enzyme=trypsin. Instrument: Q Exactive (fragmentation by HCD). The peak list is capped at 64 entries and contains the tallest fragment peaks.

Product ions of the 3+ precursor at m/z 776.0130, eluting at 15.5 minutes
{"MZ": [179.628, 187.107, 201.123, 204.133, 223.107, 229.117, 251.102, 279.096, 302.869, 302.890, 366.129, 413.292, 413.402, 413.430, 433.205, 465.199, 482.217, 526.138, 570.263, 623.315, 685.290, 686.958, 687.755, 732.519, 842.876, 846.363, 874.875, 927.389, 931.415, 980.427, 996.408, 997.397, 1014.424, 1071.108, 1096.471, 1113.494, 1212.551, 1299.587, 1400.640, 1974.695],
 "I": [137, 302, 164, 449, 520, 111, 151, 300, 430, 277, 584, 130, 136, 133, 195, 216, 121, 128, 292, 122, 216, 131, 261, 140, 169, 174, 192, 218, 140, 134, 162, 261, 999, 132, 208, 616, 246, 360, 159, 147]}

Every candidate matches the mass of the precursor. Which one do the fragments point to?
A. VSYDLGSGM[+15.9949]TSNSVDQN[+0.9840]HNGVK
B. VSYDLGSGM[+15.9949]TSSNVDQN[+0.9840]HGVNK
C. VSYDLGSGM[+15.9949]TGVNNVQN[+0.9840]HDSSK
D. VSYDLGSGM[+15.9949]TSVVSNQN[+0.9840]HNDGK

VSYDLGSGM[+15.9949]TSVVSNQN[+0.9840]HNDGK, candidate D. The matched b and y ions number 8 for A, 8 for B, 7 for C and 15 for D.

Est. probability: 95%
Ion assignments:
187.107,b2
201.123,int. DL-CO
204.133,y2
223.107,int. SY-CO
229.117,int. DL
251.102,int. SY
279.096,int. YD
366.129,int. SYD
433.205,y4
465.199,b4
570.263,y5
685.290,y6
842.876,y17-CH4SO++
846.363,y16++
874.875,y17++
927.389,y8
931.415,y18++
980.427,y19-NH3++
996.408,y9-H2O
997.397,y9-NH3
1014.424,y9
1096.471,b11-H2O
1113.494,y10
1212.551,y11
1299.587,y12
1400.640,y13